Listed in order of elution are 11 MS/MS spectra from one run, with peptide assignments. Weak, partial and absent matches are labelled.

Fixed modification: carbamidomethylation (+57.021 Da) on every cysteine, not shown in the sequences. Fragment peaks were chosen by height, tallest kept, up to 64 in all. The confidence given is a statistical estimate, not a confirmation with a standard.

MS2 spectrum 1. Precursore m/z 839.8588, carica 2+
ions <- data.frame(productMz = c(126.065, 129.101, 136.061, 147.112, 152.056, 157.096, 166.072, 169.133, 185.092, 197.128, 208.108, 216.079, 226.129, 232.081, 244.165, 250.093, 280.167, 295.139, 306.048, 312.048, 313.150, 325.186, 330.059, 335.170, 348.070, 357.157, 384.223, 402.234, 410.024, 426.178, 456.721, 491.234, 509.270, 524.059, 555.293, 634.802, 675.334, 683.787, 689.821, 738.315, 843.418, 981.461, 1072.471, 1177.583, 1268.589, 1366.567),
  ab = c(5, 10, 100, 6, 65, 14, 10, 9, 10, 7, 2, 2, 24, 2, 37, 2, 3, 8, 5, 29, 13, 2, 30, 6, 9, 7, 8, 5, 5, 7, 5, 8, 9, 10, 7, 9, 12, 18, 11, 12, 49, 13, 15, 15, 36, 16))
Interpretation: SPQPVCS(+79.97)PAGSEGTPK, near certain, 99%
Intensity explained: 46%
Annotated peaks:
129.101: y(1)-H2O
147.112: y(1)
157.096: a(2)
169.133: internal-PV-CO
185.092: b(2)
197.128: internal-PV
244.165: y(2)
295.139: b(3)-H2O
313.150: b(3)
325.186: internal-QPV
357.157: internal-PVC
384.223: y(4)-H2O
402.234: y(4)
456.721: y(10)-H3PO4^2
509.270: b(5)
634.802: y(13)-H3PO4^2
675.334: y(7)
683.787: y(13)^2
738.315: b(7)-H3PO4
843.418: y(9)
1072.471: y(11)-H3PO4
1268.589: y(13)-H3PO4
1366.567: y(13)

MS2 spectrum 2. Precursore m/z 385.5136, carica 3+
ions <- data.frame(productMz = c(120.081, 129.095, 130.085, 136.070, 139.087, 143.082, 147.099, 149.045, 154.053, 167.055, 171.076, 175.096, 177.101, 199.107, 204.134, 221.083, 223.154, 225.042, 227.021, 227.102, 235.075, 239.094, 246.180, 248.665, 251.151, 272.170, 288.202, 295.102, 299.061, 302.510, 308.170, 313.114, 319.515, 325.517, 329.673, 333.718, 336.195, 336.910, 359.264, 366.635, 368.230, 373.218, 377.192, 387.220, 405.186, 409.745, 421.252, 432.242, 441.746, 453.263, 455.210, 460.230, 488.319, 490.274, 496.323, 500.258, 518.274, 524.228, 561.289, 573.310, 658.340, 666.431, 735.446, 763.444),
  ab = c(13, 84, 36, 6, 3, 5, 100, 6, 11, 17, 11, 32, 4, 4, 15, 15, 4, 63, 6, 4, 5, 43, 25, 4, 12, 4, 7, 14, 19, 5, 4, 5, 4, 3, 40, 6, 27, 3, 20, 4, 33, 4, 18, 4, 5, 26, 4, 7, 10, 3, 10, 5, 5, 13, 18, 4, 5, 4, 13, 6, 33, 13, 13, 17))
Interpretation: SSM(+15.99)S(+79.97)GLHLVK, near certain, 98%
Intensity explained: 19%
Annotated peaks:
130.085: y(1)-NH3
246.180: y(2)
248.665: y(4)^2
333.718: y(6)^2
359.264: y(3)
368.230: y(7)-H3PO4^2
441.746: y(8)-H3PO4^2
496.323: y(4)
666.431: y(6)
735.446: y(7)-H3PO4

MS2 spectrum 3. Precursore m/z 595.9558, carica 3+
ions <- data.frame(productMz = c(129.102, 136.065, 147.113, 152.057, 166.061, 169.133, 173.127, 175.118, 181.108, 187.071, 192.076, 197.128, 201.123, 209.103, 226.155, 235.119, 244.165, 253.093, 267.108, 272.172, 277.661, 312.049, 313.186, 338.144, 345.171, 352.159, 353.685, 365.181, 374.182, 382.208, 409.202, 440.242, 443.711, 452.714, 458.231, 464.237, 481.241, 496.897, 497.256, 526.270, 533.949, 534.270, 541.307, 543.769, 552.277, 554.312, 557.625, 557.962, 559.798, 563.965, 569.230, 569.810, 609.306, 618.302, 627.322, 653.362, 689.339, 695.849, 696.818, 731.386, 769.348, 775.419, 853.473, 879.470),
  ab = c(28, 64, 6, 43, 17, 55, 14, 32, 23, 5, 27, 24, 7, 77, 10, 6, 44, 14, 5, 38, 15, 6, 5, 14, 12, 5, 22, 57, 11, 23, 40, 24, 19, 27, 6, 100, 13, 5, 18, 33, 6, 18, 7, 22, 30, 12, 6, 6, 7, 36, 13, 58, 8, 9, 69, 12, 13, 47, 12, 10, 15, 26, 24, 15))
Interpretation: AHETLHQSLSLASS(+79.97)PK, very likely, 90%
Intensity explained: 30%
Annotated peaks:
129.102: y(1)-H2O
147.113: y(1)
181.108: a(2)
209.103: b(2)
226.155: y(2)-H2O
244.165: y(2)
313.186: y(3)-H3PO4
338.144: b(3)
345.171: b(6)^2
409.202: b(7)^2
443.711: b(8)-H2O^2
452.714: b(8)^2
481.241: internal-HETL
534.270: b(5)-H2O
543.769: b(10)-H2O^2
552.277: b(5)
569.230: y(5)
609.306: b(11)^2
689.339: b(6)
769.348: y(7)

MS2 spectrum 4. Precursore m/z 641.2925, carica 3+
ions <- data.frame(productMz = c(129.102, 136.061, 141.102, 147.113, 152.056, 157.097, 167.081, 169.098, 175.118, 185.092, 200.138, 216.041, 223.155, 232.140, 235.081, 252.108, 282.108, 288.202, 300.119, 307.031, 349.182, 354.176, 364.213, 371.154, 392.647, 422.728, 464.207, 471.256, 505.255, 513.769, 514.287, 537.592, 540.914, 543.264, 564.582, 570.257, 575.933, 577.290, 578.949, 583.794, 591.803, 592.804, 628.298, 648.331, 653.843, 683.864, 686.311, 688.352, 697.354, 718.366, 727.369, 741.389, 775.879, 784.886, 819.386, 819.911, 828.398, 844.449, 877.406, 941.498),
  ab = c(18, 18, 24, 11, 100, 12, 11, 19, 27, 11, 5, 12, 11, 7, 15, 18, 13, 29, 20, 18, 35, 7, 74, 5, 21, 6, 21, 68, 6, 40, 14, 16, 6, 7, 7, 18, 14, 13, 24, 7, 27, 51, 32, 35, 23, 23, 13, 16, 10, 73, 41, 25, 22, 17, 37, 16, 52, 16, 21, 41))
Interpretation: APSDSS(+79.97)LGTPSDGRPELR, likely, 80% or APSDS(+79.97)SLGTPSDGRPELR, long shot, 10%
Annotated peaks, taking the likeliest candidate:
141.102: a(2)
169.098: b(2)
175.118: y(1)
282.108: internal-PSD-H2O
288.202: y(2)
300.119: internal-PSD
364.213: y(6)^2
371.154: b(4)
505.255: y(9)-NH3^2
513.769: y(9)^2
583.794: y(11)-H2O^2
592.804: y(11)^2
683.864: y(13)-H3PO4^2
727.369: y(14)-H3PO4^2
784.886: y(15)-H3PO4^2
828.398: y(16)-H3PO4^2

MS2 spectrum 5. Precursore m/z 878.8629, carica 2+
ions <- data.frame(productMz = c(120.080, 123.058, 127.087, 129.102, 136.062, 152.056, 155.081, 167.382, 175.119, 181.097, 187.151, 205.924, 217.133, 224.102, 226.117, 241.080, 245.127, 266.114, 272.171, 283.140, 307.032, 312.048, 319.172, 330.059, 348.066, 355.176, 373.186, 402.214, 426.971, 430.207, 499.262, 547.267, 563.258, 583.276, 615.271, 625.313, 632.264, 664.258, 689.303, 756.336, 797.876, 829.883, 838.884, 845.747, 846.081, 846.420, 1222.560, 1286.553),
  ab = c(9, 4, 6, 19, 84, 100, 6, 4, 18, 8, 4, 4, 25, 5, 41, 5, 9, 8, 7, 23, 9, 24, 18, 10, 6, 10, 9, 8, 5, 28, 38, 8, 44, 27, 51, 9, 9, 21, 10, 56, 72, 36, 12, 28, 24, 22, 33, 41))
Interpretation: FPQGPPSQMGS(+79.97)PM(+15.99)GSR, very likely, 95%
Intensity explained: 40%
Annotated peaks:
120.080: Imm-F
175.119: y(1)
217.133: a(2)
245.127: b(2)
283.140: internal-PQG
319.172: y(3)
355.176: b(3)-H2O
373.186: b(3)
402.214: a(4)
430.207: b(4)
499.262: y(5)-CH4SO
563.258: y(5)
615.271: y(12)-H3PO4^2
632.264: y(12)-CH4SO^2
664.258: y(12)^2
689.303: y(7)-H3PO4
756.336: y(15)-H3PO4^2
1286.553: y(13)-H3PO4

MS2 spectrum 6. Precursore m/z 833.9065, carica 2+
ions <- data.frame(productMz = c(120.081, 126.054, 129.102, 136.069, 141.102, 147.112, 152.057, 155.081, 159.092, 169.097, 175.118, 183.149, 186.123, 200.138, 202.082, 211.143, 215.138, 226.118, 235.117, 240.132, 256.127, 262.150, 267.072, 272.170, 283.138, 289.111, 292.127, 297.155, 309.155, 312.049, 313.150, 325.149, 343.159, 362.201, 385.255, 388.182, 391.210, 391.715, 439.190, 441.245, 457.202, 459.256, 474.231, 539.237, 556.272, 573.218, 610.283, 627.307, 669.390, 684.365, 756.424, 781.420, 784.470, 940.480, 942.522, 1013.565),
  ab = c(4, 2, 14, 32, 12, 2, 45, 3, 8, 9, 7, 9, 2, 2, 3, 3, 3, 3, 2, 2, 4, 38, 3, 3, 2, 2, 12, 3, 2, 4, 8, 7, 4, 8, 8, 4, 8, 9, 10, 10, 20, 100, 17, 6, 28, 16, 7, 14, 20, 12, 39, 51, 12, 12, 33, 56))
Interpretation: S(+79.97)VSSNVASVSPIPAGSK, very likely, 95%
Intensity explained: 52%
Annotated peaks:
129.102: y(1)-H2O
147.112: y(1)
169.097: b(2)-H3PO4
183.149: internal-PI-CO
202.082: internal-SN
211.143: internal-PI
226.118: internal-PAG
256.127: b(3)-H3PO4
267.072: b(2)
289.111: internal-SSN
313.150: internal-PAGS
343.159: b(4)-H3PO4
362.201: y(4)
388.182: internal-VSSN
441.245: y(5)-H2O
457.202: b(5)-H3PO4
459.256: y(5)
556.272: b(6)-H3PO4
627.307: b(7)-H3PO4
669.390: y(7)
756.424: y(8)
942.522: y(10)
1013.565: y(11)

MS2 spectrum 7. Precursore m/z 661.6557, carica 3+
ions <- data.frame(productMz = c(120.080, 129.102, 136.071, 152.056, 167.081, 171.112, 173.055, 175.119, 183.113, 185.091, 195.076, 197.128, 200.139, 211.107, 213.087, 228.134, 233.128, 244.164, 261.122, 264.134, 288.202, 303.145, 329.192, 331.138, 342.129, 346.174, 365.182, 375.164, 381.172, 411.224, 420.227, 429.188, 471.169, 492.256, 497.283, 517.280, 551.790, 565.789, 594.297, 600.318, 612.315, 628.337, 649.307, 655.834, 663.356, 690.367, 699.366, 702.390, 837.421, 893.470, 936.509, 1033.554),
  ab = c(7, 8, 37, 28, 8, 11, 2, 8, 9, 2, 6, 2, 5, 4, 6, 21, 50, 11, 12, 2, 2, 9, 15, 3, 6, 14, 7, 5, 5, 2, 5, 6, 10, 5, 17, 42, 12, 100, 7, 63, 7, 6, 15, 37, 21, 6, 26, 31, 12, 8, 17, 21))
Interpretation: LNPYPTPS(+79.97)PPHPLYPGR, near certain, 99%
Intensity explained: 38%
Annotated peaks:
175.119: y(1)
200.139: a(2)
211.107: b(2)-NH3
228.134: b(2)
329.192: y(3)
375.164: internal-NPY
420.227: y(7)^2
492.256: y(4)
517.280: y(9)^2
551.790: y(10)-H3PO4^2
600.318: y(11)-H3PO4^2
649.307: y(11)^2
699.366: y(13)-H3PO4^2
702.390: y(6)
936.509: y(8)
1033.554: y(9)

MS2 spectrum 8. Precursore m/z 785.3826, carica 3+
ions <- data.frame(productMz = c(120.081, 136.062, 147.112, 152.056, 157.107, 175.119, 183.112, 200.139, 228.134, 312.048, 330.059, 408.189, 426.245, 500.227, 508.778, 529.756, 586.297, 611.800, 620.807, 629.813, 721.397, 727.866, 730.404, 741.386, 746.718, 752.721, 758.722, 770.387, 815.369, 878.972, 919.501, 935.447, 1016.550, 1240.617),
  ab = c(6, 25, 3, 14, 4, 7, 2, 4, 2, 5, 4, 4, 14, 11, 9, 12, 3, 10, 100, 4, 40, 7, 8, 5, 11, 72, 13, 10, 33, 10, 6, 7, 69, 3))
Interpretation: RPMDSLDSRLS(+79.97)PPAGLFTSAR, very likely, 90%
Intensity explained: 74%
Annotated peaks:
120.081: Imm-F
157.107: y(1)-H2O
175.119: y(1)
408.189: b(7)^2
500.227: b(4)
508.778: y(10)^2
529.756: b(9)^2
586.297: b(10)^2
620.807: b(11)-H3PO4^2
721.397: y(14)-H3PO4^2
752.721: parent-H3PO4^3
770.387: y(14)^2
815.369: b(7)
878.972: y(17)-H3PO4^2
919.501: y(9)
1016.550: y(10)
1240.617: b(11)-H3PO4

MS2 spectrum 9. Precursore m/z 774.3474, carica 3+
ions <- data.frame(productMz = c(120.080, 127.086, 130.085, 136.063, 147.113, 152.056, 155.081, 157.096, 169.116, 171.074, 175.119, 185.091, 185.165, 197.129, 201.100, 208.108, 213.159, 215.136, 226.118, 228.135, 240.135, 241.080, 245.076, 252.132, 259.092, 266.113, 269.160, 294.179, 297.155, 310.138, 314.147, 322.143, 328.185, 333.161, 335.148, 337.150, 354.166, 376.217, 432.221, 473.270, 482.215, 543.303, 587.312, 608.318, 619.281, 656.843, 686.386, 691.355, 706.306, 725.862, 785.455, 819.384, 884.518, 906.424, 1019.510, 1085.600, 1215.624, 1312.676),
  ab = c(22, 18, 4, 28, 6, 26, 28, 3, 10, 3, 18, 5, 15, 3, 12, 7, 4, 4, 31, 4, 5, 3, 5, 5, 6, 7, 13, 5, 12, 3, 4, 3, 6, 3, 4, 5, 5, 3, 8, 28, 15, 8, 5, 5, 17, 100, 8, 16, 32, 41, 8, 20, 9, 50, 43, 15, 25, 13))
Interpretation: GPAAEEEASS(+79.97)PPVLSLSHFCR, near certain, 98%
Intensity explained: 65%
Annotated peaks:
120.080: Imm-F
127.086: a(2)
155.081: b(2)
175.119: y(1)
185.165: internal-VL-CO
197.129: internal-PV
208.108: b(3)-H2O
213.159: internal-VL
226.118: b(3)
240.135: internal-PAA
241.080: internal-EE-H2O
259.092: internal-EE
269.160: a(4)
294.179: internal-PPV
297.155: b(4)
310.138: y(4)^2
335.148: y(2)
482.215: y(3)
608.318: y(10)^2
619.281: y(4)
656.843: y(11)^2
691.355: y(12)-H3PO4^2
706.306: y(5)
819.384: y(6)
906.424: y(7)
1019.510: y(8)
1215.624: y(10)
1312.676: y(11)

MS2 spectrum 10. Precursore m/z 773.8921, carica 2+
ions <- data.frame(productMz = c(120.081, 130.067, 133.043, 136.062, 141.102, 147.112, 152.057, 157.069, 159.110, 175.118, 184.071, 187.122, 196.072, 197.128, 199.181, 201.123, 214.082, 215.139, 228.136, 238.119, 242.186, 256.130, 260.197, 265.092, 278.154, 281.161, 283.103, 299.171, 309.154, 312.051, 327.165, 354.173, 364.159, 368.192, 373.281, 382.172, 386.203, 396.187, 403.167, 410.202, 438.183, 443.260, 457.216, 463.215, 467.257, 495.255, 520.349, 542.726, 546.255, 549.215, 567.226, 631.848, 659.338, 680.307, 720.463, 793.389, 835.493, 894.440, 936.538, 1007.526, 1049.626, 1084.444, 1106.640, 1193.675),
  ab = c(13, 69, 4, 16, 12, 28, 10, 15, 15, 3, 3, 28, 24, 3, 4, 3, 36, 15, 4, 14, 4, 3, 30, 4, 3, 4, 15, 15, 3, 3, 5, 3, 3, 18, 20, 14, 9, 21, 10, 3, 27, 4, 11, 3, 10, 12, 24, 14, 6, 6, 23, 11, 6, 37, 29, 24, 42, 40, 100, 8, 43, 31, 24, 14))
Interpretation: VSS(+79.97)SGLTDSLFILK, likely, 70% or VS(+79.97)SSGLTDSLFILK, long shot, 25%
Annotated peaks, taking the likeliest candidate:
120.081: Imm-F
147.112: y(1)
159.110: a(2)
242.186: y(2)-H2O
256.130: b(3)-H3PO4
260.197: y(2)
373.281: y(3)
463.215: internal-DSLF
520.349: y(4)
631.848: y(12)-H3PO4^2
720.463: y(6)
835.493: y(7)
936.538: y(8)
1049.626: y(9)
1106.640: y(10)
1193.675: y(11)

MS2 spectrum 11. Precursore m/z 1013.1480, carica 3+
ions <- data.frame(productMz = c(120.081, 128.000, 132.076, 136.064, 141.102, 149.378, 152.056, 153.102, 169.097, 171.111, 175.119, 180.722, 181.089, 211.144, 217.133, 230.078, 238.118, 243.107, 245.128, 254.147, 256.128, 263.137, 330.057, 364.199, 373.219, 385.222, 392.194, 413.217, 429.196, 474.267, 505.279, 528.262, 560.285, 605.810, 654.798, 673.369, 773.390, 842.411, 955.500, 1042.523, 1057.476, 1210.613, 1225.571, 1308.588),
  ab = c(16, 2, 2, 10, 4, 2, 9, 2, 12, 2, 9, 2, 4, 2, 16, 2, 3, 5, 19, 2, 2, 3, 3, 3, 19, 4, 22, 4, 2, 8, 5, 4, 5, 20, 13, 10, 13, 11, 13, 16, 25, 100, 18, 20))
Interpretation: NQGETPTTEVPAPFFLPASLS(+79.97)ANNTPTR, very likely, 90%
Intensity explained: 89%
Annotated peaks:
120.081: Imm-F
141.102: internal-PA-CO
169.097: internal-PA
175.119: y(1)
211.144: internal-LP
217.133: internal-PF-CO
238.118: internal-PAS-H2O
243.107: b(2)
245.128: internal-PF
256.128: internal-PAS
373.219: y(3)
392.194: internal-PFF
413.217: internal-PAPF
429.196: internal-ETPT
474.267: y(4)
505.279: internal-PFFL
528.262: internal-PTTEV
560.285: internal-PAPFF
605.810: y(12)-H3PO4^2
654.798: y(12)^2
673.369: internal-PAPFFL
773.390: y(7)
842.411: y(8)-H3PO4
955.500: y(9)-H3PO4
1042.523: y(10)-H3PO4
1057.476: b(10)
1210.613: y(12)-H3PO4
1225.571: b(12)
1308.588: y(12)

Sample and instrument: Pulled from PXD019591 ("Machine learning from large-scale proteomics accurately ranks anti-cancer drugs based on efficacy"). This one is from Homo sapiens. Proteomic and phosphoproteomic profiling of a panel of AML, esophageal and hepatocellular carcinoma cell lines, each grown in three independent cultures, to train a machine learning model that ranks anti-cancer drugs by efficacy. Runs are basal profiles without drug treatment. The peptides result from digestion with trypsin. Measurements were performed with Q Exactive Plus as the instrument.